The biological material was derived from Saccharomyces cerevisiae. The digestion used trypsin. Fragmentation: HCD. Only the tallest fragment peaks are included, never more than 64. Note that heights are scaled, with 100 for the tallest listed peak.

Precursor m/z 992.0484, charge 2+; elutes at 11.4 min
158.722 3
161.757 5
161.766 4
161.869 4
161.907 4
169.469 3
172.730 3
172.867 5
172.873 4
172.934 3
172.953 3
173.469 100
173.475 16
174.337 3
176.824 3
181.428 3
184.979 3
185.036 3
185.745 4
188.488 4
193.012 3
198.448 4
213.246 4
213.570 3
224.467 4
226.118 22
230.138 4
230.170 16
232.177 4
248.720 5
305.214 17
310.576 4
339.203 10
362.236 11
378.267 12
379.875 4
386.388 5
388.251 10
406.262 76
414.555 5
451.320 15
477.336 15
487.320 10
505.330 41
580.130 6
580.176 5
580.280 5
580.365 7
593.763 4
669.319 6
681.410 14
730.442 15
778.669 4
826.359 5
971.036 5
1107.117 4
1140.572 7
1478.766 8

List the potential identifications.
(+304.21)-TVPQISDQETEK(+304.21)
How sure: 99%

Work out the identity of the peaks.
451.320 (y1 +K(+304.21)) | 580.365 (y2 +E) | 681.410 (y3 +T) | 1140.572 (y7) | 1478.766 (y10 +PQI) | 406.262 (b1 +(+304.21)-T) | 505.330 (b2 +V) | 730.442 (b4 +PQ) | 487.320 (b2-18) | 378.267 (a1) | 477.336 (a2) | 339.203 (internal-PQI) | 669.319 (internal-PQISDQ) | 305.214 (whole tag)

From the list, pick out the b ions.
b1, b2 and b4.

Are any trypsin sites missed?
It has none.

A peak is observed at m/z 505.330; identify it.
m/z 505.330 is assigned as b2, that is, the first 2 residues (TV), charge 1+.

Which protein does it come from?
Transposon Ty1-DR6 Gag-Pol polyprotein (TY1B-DR6, P0C2I3), residues 1076 to 1087 (not unique: other genes encoding it, 22).